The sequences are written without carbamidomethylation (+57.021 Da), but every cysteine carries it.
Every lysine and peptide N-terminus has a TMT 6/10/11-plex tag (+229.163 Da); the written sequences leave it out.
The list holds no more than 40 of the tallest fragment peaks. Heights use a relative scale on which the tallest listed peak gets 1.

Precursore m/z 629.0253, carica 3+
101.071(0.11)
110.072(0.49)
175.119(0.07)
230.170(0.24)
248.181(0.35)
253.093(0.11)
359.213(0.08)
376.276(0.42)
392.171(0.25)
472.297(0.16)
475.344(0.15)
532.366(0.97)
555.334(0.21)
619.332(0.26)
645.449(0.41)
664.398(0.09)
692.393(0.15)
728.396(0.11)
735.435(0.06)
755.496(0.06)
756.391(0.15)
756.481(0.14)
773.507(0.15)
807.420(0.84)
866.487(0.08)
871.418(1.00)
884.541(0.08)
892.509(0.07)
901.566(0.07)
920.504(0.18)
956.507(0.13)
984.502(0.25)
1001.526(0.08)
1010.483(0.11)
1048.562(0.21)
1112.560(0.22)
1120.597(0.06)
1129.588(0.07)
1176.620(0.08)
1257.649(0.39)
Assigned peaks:
871.418 b5
532.366 y3
807.420 b5-CH4SO
110.072 imm(H)
376.276 y1
645.449 y4
619.332 b3
984.502 b6
230.170 intact tag
1112.560 b7
1048.562 b7-CH4SO
555.334 b3-CH4SO
920.504 b6-CH4SO
472.297 b2
773.507 y5
756.391 b4
475.344 y2
692.393 b4-CH4SO
756.481 y5-NH3
956.507 a6
253.093 HD internal
728.396 a4
101.071 imm(Q)
359.213 b1
884.541 y6-NH3
1176.620 b8-CH4SO
901.566 y6
ID: ELM[Oxidation]HDLQQIGVK
Certainty: confident, 99%
Mods: oxidation on M3
Formula: C77[13C]8H143N19[15N]2O24S
Theoretical neutral mass: 1884.0545 Da
Error: -0.2 ppm
Cleavages seen: 11 of 11
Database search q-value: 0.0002
Measured neutral mass: 1884.054 Da

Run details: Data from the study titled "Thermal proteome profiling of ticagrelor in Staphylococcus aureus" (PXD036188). Material from Staphylococcus aureus was analysed. Sample conditions: tmt mix: ticagrelor doses and temperatures (2D thermal proteome profiling). Digestion enzyme: trypsin. Data were collected on Q Exactive.